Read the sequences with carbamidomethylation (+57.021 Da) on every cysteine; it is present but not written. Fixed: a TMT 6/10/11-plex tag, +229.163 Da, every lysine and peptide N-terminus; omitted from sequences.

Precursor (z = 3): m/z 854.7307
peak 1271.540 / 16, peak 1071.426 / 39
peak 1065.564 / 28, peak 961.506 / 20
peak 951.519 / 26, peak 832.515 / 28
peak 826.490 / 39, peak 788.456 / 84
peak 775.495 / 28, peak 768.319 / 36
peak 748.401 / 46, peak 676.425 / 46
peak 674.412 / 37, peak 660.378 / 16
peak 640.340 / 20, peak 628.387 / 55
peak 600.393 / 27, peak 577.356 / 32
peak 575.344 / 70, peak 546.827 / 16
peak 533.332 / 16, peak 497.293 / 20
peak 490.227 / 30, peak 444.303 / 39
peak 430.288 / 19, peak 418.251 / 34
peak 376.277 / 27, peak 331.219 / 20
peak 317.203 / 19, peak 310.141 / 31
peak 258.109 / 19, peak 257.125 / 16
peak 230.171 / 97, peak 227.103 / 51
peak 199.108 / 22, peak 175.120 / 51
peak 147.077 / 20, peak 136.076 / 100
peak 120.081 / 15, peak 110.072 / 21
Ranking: {"TIMVNYNPETVSTDYDEADR": 0.99}
Chemical formula: C106[13C]4H169N26[15N]O41S
Monoisotopic mass: 2561.1795 Da
Backbone bonds with an ion: 12 of 19
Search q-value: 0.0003
From protein: Multifunctional protein URA2 (URA2, P07259)
Species: Saccharomyces cerevisiae
Residues the ladder does not order: P8-E9, T10-V11, S12-D14, Y15-D16, E17-D19
Peak labels:
ion	m/z
y1	175.12
y4	490.23
y6	768.32
y9	1071.43
y11	1271.54
b1	331.22
b2	444.30
b3	575.34
b4	674.41
b5	788.46
b6	951.52
b7	1065.56
PE-28 internal	199.11
PE internal	227.10
imm Y	136.08
tag ion	230.17

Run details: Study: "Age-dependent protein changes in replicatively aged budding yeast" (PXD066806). The analysed material came from Saccharomyces cerevisiae. Nuclei isolated with a kit, bead-beaten in urea buffer, reduced, alkylated, methanol/chloroform precipitated, trypsin digested, C18 desalted, TMT labelled and pooled; nano C18 LC, 2 h gradient, Q Exactive HF-X, HCD MS2. Sample conditions: strain: BY4743 (diploid); material: isolated nuclei. The proteins had been digested by trypsin.